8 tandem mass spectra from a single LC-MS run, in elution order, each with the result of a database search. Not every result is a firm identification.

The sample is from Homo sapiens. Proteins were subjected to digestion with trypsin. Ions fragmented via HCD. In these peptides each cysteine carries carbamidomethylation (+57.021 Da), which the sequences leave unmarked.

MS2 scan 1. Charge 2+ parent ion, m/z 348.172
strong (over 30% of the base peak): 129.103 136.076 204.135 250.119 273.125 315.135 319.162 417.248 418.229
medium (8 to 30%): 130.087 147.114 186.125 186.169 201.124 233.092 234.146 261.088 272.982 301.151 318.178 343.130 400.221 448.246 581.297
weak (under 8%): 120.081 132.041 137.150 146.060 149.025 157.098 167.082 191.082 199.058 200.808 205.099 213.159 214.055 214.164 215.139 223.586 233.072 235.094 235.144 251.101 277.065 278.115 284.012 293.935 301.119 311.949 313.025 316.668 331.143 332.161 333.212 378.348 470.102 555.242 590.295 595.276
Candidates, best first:
* NYVN(+0.98)GK: high
Formula: C30H46N8O11
Marked peaks: 147.114 y1; 204.135 y2; 319.162 y3; 418.229 y4; 581.297 y5; 278.115 b2; 129.103 y1-H2O; 130.087 y1-NH3; 186.125 y2-H2O; 301.151 y3-H2O; 400.221 y4-H2O; 261.088 b2-NH3; 250.119 a2; 136.076 Y immonium

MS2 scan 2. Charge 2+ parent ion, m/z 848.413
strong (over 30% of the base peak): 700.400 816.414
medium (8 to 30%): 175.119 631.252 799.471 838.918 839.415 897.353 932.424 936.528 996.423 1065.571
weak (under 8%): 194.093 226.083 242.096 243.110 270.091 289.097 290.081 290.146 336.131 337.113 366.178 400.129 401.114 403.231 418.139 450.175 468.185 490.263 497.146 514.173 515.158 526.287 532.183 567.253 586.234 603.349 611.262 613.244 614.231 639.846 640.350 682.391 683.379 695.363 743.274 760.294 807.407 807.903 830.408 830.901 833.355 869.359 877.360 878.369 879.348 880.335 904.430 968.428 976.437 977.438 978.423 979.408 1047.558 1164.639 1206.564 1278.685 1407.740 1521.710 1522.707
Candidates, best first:
* (+43.01)-NMQ(+0.98)NVEHVPLSLDR: low
* (+43.01)-N(+0.98)MQNVEHVPLSLDR: very low
Marked peaks under the best match: 175.119 y1; 290.146 y2; 403.231 y3; 490.263 y4; 603.349 y5; 700.400 y6; 799.471 y7; 936.528 y8; 1065.571 y9; 1164.639 y10; 1278.685 y11; 639.846 y11^2; 289.097 b2; 418.139 b3; 532.183 b4; 631.252 b5; 760.294 b6; 897.353 b7; 996.423 b8; 1206.564 b10; 1521.710 b13; 682.391 y6-H2O; 683.379 y6-NH3; 1047.558 y9-H2O; 695.363 y12-H2O^2; 400.129 b3-H2O; 401.114 b3-NH3; 514.173 b4-H2O; 515.158 b4-NH3; 613.244 b5-H2O; 614.231 b5-NH3; 743.274 b6-NH3; 879.348 b7-H2O; 880.335 b7-NH3; 869.359 a7; 968.428 a8; 366.178 int. VEH; 526.287 int. PLSLD; 640.350 y11^2 isotope; 1522.707 b13 isotope

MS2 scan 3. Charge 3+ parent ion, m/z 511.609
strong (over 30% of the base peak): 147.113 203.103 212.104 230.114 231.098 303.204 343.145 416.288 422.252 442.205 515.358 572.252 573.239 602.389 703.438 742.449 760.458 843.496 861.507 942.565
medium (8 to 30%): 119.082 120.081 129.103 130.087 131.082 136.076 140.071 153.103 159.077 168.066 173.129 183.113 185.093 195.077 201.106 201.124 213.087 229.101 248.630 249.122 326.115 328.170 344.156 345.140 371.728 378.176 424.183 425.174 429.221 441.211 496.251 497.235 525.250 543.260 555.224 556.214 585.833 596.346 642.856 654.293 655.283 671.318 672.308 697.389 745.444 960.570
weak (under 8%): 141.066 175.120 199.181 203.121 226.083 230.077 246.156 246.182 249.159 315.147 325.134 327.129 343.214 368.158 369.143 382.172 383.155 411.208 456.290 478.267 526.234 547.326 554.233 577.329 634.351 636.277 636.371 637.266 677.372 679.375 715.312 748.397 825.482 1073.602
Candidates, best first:
* TQNPMVTGTSVLGVK selected as M+1: low
* TQN(+0.98)PMVTGTSVLGVK: low
Marked peaks under the best match: 147.113 y1; 246.182 y2; 303.204 y3; 416.288 y4; 515.358 y5; 602.389 y6; 703.438 y7; 760.458 y8; 861.507 y9; 960.570 y10; 230.114 b2; 344.156 b3; 441.211 b4; 572.252 b5; 671.318 b6; 129.103 y1-H2O; 130.087 y1-NH3; 343.214 y7-H2O^2; 742.449 y8-H2O; 371.728 y8-H2O^2; 843.496 y9-H2O; 422.252 y9-H2O^2; 942.565 y10-H2O; 1073.602 y11-H2O; 585.833 y12-H2O^2; 642.856 y13-H2O^2; 212.104 b2-H2O; 213.087 b2-NH3; 327.129 b3-NH3; 424.183 b4-NH3; 555.224 b5-NH3; 654.293 b6-NH3; 131.082 int. TG-CO; 141.066 int. TG-H2O; 159.077 int. TG; 173.129 int. VT-CO; 183.113 int. VT-H2O; 201.106 int. PM-CO; 201.124 int. VT; 229.101 int. PM; 328.170 int. PMV; 343.145 int. NPM; 429.221 int. PMVT

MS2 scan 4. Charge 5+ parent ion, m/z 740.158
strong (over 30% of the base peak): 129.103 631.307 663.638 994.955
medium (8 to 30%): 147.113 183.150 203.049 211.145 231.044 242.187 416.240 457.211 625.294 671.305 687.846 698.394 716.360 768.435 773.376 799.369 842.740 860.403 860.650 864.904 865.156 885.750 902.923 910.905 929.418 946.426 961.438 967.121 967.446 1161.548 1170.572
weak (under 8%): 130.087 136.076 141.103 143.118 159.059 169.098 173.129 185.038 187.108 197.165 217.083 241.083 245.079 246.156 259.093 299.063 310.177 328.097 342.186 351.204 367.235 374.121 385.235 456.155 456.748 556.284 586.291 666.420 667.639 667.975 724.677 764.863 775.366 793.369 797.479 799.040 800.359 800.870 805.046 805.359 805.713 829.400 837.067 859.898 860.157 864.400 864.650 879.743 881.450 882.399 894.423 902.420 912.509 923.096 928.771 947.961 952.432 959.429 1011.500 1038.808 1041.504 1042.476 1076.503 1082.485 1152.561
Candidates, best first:
* LKPLMDVDEEIQNHVMEENGIGEEDERTQGIK selected as M+1: fairly high
Formula: C154H251N43O58S2
Marked peaks: 147.113 y1; 416.240 y7^2; 631.307 y11^2; 687.846 y12^2; 716.360 y13^2; 773.376 y14^2; 902.420 y16^2; 805.046 y21^3; 842.740 y22^3; 885.750 y23^3; 928.771 y24^3; 967.121 y25^3; 242.187 b2; 698.394 b6; 456.748 b8^2; 1170.572 b10; 881.450 b15^2; 1011.500 b17^2; 1161.548 b20^2; 129.103 y1-H2O; 130.087 y1-NH3; 764.863 y14-NH3^2; 829.400 y15-NH3^2; 959.429 y17-NH3^2; 1152.561 b10-H2O; 342.186 int. PLM; 374.121 int. DEE; 457.211 int. PLMD; 556.284 int. PLMDV; 902.923 y16^2 isotope

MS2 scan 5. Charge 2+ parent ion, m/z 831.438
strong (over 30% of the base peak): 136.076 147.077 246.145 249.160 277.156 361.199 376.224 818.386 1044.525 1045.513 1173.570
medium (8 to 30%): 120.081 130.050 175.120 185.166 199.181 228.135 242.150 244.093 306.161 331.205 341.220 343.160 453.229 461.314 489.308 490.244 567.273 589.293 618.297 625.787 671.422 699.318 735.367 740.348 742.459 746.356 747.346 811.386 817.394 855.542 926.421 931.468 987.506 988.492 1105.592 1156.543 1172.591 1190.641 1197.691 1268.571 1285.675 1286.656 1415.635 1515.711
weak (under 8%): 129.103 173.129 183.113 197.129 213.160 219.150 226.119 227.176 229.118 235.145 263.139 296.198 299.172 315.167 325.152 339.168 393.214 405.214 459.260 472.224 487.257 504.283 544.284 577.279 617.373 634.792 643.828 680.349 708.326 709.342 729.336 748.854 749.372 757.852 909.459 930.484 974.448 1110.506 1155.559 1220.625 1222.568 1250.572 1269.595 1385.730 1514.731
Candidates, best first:
* LYVLQGGLAQ(+0.98)QEWR: fairly high
* LYVLQGGLAQQ(+0.98)EWR: very low
Formula: C76H116N20O22
Marked peaks under the best match: 175.120 y1; 361.199 y2; 490.244 y3; 618.297 y4; 747.346 y5; 818.386 y6; 931.468 y7; 988.492 y8; 1045.513 y9; 1173.570 y10; 1286.656 y11; 643.828 y11^2; 1385.730 y12; 277.156 b2; 376.224 b3; 489.308 b4; 617.373 b5; 729.336 y5-H2O; 1155.559 y10-H2O; 1156.543 y10-NH3; 249.160 a2; 461.314 a4; 185.166 int. VL-CO; 213.160 int. VL; 228.135 int. GGL; 235.145 int. YV-CO; 242.150 int. LQ; 263.139 int. YV; 299.172 int. LQG; 341.220 int. VLQ; 504.283 int. YVLQ; 136.076 Y immonium

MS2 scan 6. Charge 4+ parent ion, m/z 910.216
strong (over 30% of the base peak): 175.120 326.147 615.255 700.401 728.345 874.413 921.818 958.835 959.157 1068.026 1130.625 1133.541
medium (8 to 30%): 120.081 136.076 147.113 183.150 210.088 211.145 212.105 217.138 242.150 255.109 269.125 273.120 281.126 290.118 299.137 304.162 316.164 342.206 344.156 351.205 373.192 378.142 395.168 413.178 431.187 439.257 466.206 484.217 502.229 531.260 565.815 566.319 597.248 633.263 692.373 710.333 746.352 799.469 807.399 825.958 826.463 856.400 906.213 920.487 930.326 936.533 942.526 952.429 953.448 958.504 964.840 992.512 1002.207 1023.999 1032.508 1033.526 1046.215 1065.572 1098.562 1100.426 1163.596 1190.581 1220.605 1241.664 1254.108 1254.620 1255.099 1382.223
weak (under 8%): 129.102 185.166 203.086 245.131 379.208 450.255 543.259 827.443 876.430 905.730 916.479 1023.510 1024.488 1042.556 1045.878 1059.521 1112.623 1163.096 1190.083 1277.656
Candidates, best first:
* AGGSASAMLQPLLDNQVGFKNMQNVEHVPLSLDR selected as M+1: fairly high
Formula: C156H254N46O50S2
Marked peaks: 175.120 y1; 700.401 y6; 799.469 y7; 936.533 y8; 1065.572 y9; 992.512 y17^2; 1163.096 y20^2; 1220.605 y21^2; 1382.223 y24^2; 921.818 y24^3; 1002.207 y26^3; 1045.878 y27^3; 1098.562 y29^3; 273.120 b4; 344.156 b5; 431.187 b6; 502.229 b7; 633.263 b8; 746.352 b9; 874.413 b10; 1033.526 y18-NH3^2; 255.109 b4-H2O; 326.147 b5-H2O; 413.178 b6-H2O; 484.217 b7-H2O; 615.255 b8-H2O; 728.345 b9-H2O; 856.400 b10-H2O; 953.448 b11-H2O; 316.164 a5; 290.118 int. SAM; 342.206 int. LLD; 373.192 int. MLQ; 439.257 int. PLLD; 120.081 F immonium; 1046.215 y27^3 isotope; 1163.596 y20^2 isotope

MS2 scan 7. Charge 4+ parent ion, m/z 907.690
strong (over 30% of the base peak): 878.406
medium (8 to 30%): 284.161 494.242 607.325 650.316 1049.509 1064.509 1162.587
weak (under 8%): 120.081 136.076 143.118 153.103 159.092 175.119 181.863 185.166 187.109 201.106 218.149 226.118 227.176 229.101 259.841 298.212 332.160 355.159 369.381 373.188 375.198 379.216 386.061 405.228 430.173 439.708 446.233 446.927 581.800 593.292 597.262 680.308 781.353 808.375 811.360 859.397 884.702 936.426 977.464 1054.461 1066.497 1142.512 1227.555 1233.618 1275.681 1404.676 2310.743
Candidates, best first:
* YREDLMAGIIIAGWDPQEGGQVYSVPMGGMMVR selected as M+1: fairly high
Formula: C159H248N42O47S4
Marked peaks: 175.119 y1; 405.228 y3; 593.292 y5; 650.316 y6; 781.353 y7; 878.406 y8; 439.708 y8^2; 977.464 y9; 1064.509 y10; 808.375 b6; 936.426 b8; 1049.509 b9; 1162.587 b10; 581.800 b10^2; 1275.681 b11; 187.109 int. SV; 201.106 int. PM-CO; 226.118 int. PQ; 227.176 int. II; 229.101 int. PM; 284.161 int. SVP; 298.212 int. IIA; 355.159 int. PQE; 373.188 int. LMAG; 430.173 int. AGWD; 597.262 int. PQEGGQ; 136.076 Y immonium; 159.092 W immonium

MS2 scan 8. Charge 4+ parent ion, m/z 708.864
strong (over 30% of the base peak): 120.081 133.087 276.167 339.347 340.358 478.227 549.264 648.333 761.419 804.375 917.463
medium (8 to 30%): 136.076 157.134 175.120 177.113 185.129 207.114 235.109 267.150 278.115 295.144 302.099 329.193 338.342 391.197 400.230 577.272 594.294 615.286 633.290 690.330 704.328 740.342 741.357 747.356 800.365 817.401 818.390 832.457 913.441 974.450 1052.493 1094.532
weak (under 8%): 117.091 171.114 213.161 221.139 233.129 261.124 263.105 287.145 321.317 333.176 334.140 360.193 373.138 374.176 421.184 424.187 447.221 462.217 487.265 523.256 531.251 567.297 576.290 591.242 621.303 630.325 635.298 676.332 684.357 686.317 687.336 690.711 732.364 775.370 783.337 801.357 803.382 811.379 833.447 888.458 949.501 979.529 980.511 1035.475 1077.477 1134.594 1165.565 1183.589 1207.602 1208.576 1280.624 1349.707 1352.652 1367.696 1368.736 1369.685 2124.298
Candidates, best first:
* FSPYVFNGGTILAIAGEDFAIVASDTR selected as M+1: fairly high
Formula: C130H195N31O40
Marked peaks: 175.120 y1; 276.167 y2; 391.197 y3; 478.227 y4; 549.264 y5; 648.333 y6; 761.419 y7; 832.457 y8; 979.529 y9; 1280.624 y12; 676.332 y13^2; 235.109 b2; 594.294 b5; 741.357 b6; 1183.589 b11; 1367.696 b13; 531.251 y5-H2O; 630.325 y6-H2O; 980.511 y20-NH3^2; 576.290 b5-H2O; 1052.493 b10-H2O; 1165.565 b11-H2O; 1349.707 b13-H2O; 207.114 a2; 157.134 int. LA-CO; 171.114 int. VA; 185.129 int. LA; 213.161 int. IV; 233.129 int. PY-CO; 261.124 int. PY; 263.105 int. DF; 302.099 int. GED; 334.140 int. DFA; 360.193 int. PYV; 373.138 int. AGED; 621.303 int. PYVFN; 120.081 F immonium; 136.076 Y immonium